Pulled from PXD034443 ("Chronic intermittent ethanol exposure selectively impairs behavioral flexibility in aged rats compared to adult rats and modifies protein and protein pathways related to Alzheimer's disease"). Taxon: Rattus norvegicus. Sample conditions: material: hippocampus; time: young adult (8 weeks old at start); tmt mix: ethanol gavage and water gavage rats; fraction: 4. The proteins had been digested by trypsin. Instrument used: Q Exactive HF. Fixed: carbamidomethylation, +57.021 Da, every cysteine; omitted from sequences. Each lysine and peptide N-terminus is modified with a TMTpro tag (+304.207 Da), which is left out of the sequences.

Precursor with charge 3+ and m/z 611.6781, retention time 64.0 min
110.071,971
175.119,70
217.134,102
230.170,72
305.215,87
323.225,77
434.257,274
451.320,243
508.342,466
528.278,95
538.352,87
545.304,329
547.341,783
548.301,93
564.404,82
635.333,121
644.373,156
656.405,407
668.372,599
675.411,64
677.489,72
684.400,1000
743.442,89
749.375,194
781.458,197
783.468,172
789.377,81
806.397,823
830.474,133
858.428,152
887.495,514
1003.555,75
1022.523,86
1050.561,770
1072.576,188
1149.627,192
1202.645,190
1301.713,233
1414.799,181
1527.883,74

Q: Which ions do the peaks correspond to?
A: {"175.119": "y1+", "545.304": "y5+", "644.373": "y6+", "743.442": "y7+", "830.474": "y8+", "887.495": "y9+", "1050.561": "y10+", "1149.627": "y11+", "434.257": "b1+", "547.341": "b2+", "684.400": "b3+", "783.468": "b4+", "1003.555": "b6+", "528.278": "y5-NH3+", "635.333": "y12-NH3++", "1072.576": "b7-H2O+", "656.405": "a3+", "110.071": "imm. H", "305.215": "whole tag"}

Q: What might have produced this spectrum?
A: ELHVYGSVVPVSSR 0.99
Likely interfering peptide: EGGSNGPFLCGK (3+, m/z 610.99): y1+ 451.320, y2+ 508.342, b3+ 548.301, y3+ 668.372, b5+ 749.375, y4+ 781.458, b6+ 806.397